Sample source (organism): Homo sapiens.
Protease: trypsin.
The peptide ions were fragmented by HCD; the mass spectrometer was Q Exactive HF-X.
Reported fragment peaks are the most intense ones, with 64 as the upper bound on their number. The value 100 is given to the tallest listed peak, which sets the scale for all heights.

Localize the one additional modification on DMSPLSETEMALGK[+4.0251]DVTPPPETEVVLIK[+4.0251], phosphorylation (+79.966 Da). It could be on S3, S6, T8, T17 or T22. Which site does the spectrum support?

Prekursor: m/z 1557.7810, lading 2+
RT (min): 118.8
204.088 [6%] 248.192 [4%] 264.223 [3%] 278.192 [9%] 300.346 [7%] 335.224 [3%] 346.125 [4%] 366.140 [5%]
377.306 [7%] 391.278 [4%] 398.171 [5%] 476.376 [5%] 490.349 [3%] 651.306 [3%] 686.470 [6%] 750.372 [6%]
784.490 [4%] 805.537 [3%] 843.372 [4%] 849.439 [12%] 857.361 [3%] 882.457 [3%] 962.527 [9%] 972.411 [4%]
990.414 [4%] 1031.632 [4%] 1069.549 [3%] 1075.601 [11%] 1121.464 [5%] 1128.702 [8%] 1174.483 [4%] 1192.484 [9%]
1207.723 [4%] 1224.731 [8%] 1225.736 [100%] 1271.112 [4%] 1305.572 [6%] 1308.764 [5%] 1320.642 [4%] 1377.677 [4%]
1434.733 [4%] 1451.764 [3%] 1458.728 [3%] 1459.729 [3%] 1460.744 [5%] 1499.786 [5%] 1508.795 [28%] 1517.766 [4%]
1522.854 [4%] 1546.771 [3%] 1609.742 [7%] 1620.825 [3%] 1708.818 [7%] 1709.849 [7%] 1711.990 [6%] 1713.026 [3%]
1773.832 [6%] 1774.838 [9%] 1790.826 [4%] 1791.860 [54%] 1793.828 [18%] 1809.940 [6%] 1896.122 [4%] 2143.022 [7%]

Evidence: y9 at 1031.632, y10 at 1128.702 and y11 at 1225.736. Fits T17. Does not fit T22. b11 at 1192.484, b15 at 1609.742 and b16 at 1708.818: consistent with T17, not with T8. Evidence: b11 at 1192.484, b15 at 1609.742 and b16 at 1708.818. Fits T17. Does not fit S6. The modification is placed on T17, which gives DMSPLSETEMALGK[+4.0251]DVT[+79.9663]PPPETEVVLIK[+4.0251].

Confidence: 0.99
Assignments: y2 at 264.22 | y3 at 377.31 | y4 at 476.38 | y6-H2O at 686.47 | y7 at 805.54 | b8-H2O at 843.37 | b9-H2O at 972.41 | b9 at 990.41 | y9 at 1031.63 | b10 at 1121.46 | y10 at 1128.70 | b11-H2O at 1174.48 | b11 at 1192.48 | y11-H2O at 1207.72 | y11 at 1225.74 | b24-H3PO4++ at 1271.11 | b12 at 1305.57 | y12-H3PO4 at 1308.76 | b25-H3PO4++ at 1320.64 | y26++ at 1434.73 | precursor-H3PO4++ at 1508.80 | y14-H3PO4 at 1522.85 | b15 at 1609.74 | y14 at 1620.83 | b16 at 1708.82 | y16-H3PO4 at 1711.99 | b17-H3PO4 at 1791.86 | y18-H3PO4 at 1896.12